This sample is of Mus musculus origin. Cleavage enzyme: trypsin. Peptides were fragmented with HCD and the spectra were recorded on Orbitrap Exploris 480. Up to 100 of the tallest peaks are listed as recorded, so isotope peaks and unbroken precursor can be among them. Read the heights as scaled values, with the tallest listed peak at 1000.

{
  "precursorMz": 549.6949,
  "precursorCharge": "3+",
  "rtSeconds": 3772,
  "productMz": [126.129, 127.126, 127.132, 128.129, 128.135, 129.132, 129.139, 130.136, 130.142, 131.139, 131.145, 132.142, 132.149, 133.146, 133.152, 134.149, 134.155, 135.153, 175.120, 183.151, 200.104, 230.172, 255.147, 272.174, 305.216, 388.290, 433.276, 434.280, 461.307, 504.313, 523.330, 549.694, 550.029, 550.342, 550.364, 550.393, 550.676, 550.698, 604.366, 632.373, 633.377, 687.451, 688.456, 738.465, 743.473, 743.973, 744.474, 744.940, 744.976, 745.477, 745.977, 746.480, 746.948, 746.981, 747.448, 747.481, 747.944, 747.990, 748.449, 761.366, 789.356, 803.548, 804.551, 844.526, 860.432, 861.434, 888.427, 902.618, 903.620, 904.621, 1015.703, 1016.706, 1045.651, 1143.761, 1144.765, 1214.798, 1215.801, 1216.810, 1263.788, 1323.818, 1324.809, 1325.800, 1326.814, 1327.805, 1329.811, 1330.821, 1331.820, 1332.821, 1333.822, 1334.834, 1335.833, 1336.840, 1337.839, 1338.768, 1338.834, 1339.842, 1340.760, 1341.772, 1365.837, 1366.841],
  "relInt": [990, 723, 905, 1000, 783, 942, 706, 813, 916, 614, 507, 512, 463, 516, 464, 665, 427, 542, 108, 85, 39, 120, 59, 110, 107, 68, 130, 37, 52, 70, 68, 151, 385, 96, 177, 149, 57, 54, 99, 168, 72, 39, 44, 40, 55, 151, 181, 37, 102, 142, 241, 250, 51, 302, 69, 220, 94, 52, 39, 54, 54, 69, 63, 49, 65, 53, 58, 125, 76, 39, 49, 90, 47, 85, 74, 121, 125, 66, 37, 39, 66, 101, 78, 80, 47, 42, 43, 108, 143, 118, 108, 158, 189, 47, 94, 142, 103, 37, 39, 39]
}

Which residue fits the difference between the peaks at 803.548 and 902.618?
Peak-to-peak difference 99.070; matches valine (V), residue mass 99.068.

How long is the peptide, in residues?
9 residues long.

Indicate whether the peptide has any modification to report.
Yes, the peptide is modified: a TMTpro tag on the N-terminus and a TMTpro tag on K7.

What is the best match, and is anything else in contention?
[+304.2071]-QAQIVVK[+304.2071]PR
Estimated confidence: near certain

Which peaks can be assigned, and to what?
126.129 -> tag reporter, 127.126 -> tag reporter, 127.132 -> tag reporter, 128.129 -> tag reporter, 128.135 -> tag reporter, 129.132 -> tag reporter, 129.139 -> tag reporter, 130.136 -> tag reporter, 130.142 -> tag reporter, 131.139 -> tag reporter, 131.145 -> tag reporter, 132.142 -> tag reporter, 132.149 -> tag reporter, 133.146 -> tag reporter, 133.152 -> tag reporter, 134.149 -> tag reporter, 134.155 -> tag reporter, 135.153 -> tag reporter, 175.120 -> y(1), 255.147 -> y(2)-17, 272.174 -> y(2), 305.216 -> whole tag, 433.276 -> b(1), 434.280 -> b(1)+i, 504.313 -> b(2), 549.694 -> precursor(3+), 632.373 -> b(3), 633.377 -> b(3)+i, 687.451 -> y(3)-17, 688.456 -> b(7)(2+), 803.548 -> y(4), 804.551 -> y(4)+i, 844.526 -> b(5), 902.618 -> y(5), 903.620 -> y(5)+i, 904.621 -> y(5)+2i, 1015.703 -> y(6), 1143.761 -> y(7), 1144.765 -> y(7)+i, 1214.798 -> y(8), 1215.801 -> y(8)+i, 1216.810 -> y(8)+2i

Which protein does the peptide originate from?
Coiled-coil domain-containing protein 43 (Ccdc43, Q9CR29), residues 108 to 116.

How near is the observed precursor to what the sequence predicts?
Error in ppm: +8.5 (calculated m/z 549.6902).

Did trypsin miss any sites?
The peptide contains none.